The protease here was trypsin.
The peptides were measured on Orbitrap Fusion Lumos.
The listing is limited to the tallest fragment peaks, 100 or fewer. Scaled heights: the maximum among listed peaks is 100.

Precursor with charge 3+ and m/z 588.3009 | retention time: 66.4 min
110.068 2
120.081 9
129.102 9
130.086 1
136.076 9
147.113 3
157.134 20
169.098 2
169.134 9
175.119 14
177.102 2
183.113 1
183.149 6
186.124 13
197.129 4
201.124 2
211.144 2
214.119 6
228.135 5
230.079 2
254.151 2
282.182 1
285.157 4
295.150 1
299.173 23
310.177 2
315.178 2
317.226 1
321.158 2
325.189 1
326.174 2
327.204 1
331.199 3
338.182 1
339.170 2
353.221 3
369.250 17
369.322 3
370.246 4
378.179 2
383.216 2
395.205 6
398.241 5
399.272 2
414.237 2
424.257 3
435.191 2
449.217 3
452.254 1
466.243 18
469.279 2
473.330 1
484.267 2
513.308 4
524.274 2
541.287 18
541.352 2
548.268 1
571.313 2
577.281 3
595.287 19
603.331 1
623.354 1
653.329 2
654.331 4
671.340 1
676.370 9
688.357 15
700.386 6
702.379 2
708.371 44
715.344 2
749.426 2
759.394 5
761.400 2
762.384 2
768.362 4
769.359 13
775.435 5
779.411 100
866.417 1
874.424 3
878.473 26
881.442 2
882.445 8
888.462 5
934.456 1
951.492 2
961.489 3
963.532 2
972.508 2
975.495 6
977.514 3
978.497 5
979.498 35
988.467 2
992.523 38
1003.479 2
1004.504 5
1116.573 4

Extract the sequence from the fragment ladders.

For the precursor at m/z 588.3009 in charge state 3+, the neutral mass is 1761.881 Da.

y series from the C-terminal end, starting value H2O + H+ (19.018):
y1 175.119: +156.101 = R
y3 383.216: +208.097 = a gap consistent with A + H
y4 484.267: +101.051 = T
y5 541.287: +57.020 = G
y6 688.357: +147.070 = F
y7 759.394: +71.037 = A
y8 874.424: +115.030 = D
y9 988.467: +114.043 = N
The whole peptide (MH+) lies 774.42 above the last y ion, matching a gap of unknown composition

b ladder as read from the N-terminus, with a proton (1.007) as the base:
b? 414.237: +413.230 = a gap of unknown composition
b? 513.308: +99.071 = V
b? 676.370: +163.062 = Y
b? 775.435: +99.065 = V
b? 1004.504: +229.069 = a gap consistent with D + N

Combined: [413.230]VYVNDAFGT[208.097]R. These steps give only the mass of each gap.

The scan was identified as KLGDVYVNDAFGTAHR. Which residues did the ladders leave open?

Gap 413.230 -> KLGD (413.227)
Gap 208.097 -> AH (208.096)
Total: 1761.880 Da calculated, 1761.881 Da from the precursor.

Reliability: very strong, 98%
Assigned peaks: imm. F = 120.081; imm. Y = 136.076; y(1) = 175.119; b(3)-NH3 = 282.182; y(2)-NH3 = 295.150; y(3) = 383.216; b(4) = 414.237; y(4) = 484.267; b(5) = 513.308; y(5) = 541.287; y(6)-NH3 = 671.340; b(6) = 676.370; y(6) = 688.357; y(7) = 759.394; b(7) = 775.435; y(8) = 874.424; y(9) = 988.467; b(9) = 1004.504